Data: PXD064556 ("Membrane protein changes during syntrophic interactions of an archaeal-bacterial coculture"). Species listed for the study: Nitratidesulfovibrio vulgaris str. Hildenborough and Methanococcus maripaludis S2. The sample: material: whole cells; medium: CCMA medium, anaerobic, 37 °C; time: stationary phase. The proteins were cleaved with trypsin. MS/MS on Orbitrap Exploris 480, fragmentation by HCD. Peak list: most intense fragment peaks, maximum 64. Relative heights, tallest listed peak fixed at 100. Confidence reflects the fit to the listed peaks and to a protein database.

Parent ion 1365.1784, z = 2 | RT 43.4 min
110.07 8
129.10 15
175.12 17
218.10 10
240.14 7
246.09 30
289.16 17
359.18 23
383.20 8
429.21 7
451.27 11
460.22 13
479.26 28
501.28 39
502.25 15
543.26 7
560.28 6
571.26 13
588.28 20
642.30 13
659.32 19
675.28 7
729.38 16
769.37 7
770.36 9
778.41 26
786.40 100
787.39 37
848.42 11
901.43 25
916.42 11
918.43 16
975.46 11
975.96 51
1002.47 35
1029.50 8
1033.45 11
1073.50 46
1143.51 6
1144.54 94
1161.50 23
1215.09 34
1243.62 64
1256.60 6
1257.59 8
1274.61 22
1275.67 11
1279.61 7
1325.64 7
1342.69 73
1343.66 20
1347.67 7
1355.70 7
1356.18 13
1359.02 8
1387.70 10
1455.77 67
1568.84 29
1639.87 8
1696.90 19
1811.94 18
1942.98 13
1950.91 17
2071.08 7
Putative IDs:
* NMITGAAQMDGAIIVVAATDGPMPQTR (0.99)
Chemical formula: C114H193N33O38S3
Theoretical neutral mass: 2728.3346 Da
Precursor error: +2.8 ppm
Matched intensity: 72%
Bonds covered: 21 of 26
Species: Nitratidesulfovibrio vulgaris
Residues the ladder does not order: N1-M2, G5-A6, P22-M23, P24-T26
Peak identities:
110.07 8 unknown
129.10 15 unknown
175.12 17 y(1)+
218.10 10 a(2)+
240.14 7 unknown
246.09 30 b(2)+
289.16 17 unknown
359.18 23 b(3)+
383.20 8 unknown
429.21 7 unknown
451.27 11 unknown
460.22 13 b(4)+
479.26 28 unknown
501.28 39 y(4)+
502.25 15 unknown
543.26 7 unknown
560.28 6 unknown
571.26 13 b(6)-NH3+
588.28 20 b(6)+
642.30 13 b(7)-NH3+
659.32 19 b(7)+
675.28 7 unknown
729.38 16 y(6)+
769.37 7 b(8)-H2O+
770.36 9 b(8)-NH3+
778.41 26 unknown
786.40 100 y(7)+
787.39 37 b(8)+
848.42 11 unknown
901.43 25 y(8)+
916.42 11 unknown
918.43 16 b(9)+
975.46 11 unknown
975.96 51 unknown
1002.47 35 y(9)+
1029.50 8 unknown
1033.45 11 b(10)+
1073.50 46 y(10)+
1143.51 6 b(12)-H2O+
1144.54 94 y(11)+
1161.50 23 b(12)+
1215.09 34 unknown
1243.62 64 y(12)+
1256.60 6 unknown
1257.59 8 unknown
1274.61 22 b(13)+
1275.67 11 unknown
1279.61 7 unknown
1325.64 7 y(13)-NH3+
1342.69 73 y(13)+
1343.66 20 unknown
1347.67 7 unknown
1355.70 7 unknown
1356.18 13 prec-H2O++
1359.02 8 unknown
1387.70 10 b(14)+
1455.77 67 y(14)+
1568.84 29 y(15)+
1639.87 8 y(16)+
1696.90 19 y(17)+
1811.94 18 y(18)+
1942.98 13 y(19)+
1950.91 17 unknown
2071.08 7 unknown